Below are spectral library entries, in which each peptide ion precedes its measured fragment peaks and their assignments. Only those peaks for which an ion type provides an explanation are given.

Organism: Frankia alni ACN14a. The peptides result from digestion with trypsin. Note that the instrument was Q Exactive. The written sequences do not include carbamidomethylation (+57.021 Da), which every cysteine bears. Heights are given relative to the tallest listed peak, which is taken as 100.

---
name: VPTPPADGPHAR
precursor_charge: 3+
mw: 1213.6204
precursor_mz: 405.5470
moz: [459.233,410.706,171.113,820.406,306.491,199.108,537.289,269.148,175.119,381.176,169.133,652.314,181.097,723.354,197.128,110.072,246.156,169.097,141.102,450.225,284.125,372.525,383.217,155.081,480.265]
i: [100,62,43,39,31,26,24,17,15,14,12,12,11,11,10,6,6,5,5,5,4,4,4,4,4]
assignment: ["y9 2+","y8 2+","internal-PT-CO","y8","y9 3+","internal-PT","y5","y5 2+","y1","internal-PPAD","a2","y6","internal-PT-H2O","y7","b2","immonium H","y2","internal-PA","internal-PA-CO","y9-H2O 2+","internal-PAD","y11 3+","y3","internal-GP","y4"]
Estimated confidence: 99%